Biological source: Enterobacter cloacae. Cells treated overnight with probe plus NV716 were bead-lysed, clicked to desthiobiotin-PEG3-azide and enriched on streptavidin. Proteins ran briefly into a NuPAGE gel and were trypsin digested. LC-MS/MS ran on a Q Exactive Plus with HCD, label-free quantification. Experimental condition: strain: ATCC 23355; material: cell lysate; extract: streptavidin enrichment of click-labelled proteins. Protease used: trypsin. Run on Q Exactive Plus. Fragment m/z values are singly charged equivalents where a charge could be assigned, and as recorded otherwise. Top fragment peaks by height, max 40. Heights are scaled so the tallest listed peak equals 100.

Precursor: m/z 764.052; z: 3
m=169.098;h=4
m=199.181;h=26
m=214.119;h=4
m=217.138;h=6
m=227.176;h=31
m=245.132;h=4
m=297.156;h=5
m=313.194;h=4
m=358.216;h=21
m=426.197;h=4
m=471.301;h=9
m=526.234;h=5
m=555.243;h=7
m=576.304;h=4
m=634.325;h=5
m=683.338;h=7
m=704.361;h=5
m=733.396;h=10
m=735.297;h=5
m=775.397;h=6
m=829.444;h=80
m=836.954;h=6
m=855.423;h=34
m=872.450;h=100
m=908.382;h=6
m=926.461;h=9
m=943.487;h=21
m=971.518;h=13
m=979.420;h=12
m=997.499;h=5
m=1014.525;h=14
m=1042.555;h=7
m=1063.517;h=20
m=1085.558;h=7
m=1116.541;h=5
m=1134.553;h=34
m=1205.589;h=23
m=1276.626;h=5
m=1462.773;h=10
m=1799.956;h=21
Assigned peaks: 576.304 y4 | 704.361 y5 +Q | 775.397 y6 +A | 872.450 y7 +P | 943.487 y8 +A | 1014.525 y9 +A | 1085.558 y10 +A | 227.176 b2 +LI | 358.216 b3 +M | 471.301 b4 +I | 733.396 b6 +FD | 1063.517 b10 | 1134.553 b11 +A | 1205.589 b12 +A | 1276.626 b13 +A | 855.423 y7-NH3 | 926.461 y8-NH3 | 997.499 y9-NH3 | 634.325 y13-NH3++ | 1116.541 b11-H2O | 199.181 a2 | 169.098 int AP | 214.119 int AAA | 217.138 int IM-CO | 245.132 int IM | 297.156 int PAQ | 426.197 int PAQE | 555.243 int PAQEE
Candidate: LIMIFDSADGAAAAAPAQEEK(+43.01)K (prob. 90%)
Modifications: carbamylation on K21 | Chemical formula: C99H160N26O34S | Calculated monoisotopic mass: 2289.1311 Da | Backbone bonds with an ion: 13 of 21 | Neutral mass: 2289.134 Da | Stretches of unproven order: F5-D6, S7-G10, E19-K22